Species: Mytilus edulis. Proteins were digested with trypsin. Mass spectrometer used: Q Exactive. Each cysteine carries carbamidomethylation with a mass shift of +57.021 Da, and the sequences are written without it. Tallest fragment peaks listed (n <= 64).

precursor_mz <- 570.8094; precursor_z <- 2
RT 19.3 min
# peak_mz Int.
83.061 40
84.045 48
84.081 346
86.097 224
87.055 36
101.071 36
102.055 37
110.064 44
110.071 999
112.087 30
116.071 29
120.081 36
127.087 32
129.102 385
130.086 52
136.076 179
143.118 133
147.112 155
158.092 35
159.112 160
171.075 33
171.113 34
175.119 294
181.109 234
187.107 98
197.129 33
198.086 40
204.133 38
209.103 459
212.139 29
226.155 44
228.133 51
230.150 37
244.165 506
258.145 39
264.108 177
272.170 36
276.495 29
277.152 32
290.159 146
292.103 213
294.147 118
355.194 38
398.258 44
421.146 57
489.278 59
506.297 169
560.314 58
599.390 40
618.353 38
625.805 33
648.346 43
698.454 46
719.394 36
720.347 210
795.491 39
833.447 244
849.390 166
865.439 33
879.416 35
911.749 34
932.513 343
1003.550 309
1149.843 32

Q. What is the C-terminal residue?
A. The residue is arginine (R).

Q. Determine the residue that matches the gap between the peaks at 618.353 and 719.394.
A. Difference 101.041, in line with threonine (T) (residue mass 101.048).

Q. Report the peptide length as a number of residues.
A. 11 residues.

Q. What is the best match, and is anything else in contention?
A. HAVNTATASLR
How sure: almost certain
Alternative assignments: n/a

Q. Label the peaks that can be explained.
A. immonium L/I (86.097), immonium N (87.055), immonium H (110.071), immonium R-NH3 (112.087), internal-AV-CO (143.118), y1-NH3 (158.092), internal-AV (171.113), y1 (175.119), a2 (181.109), b2 (209.103), b3-H2O (290.159), y6 (618.353), y7 (719.394), y8 (833.447), y9 (932.513), y10 (1003.550)

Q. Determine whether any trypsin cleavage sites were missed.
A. Zero missed sites.

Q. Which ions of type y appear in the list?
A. y1, y6, y7, y8, y9 and y10.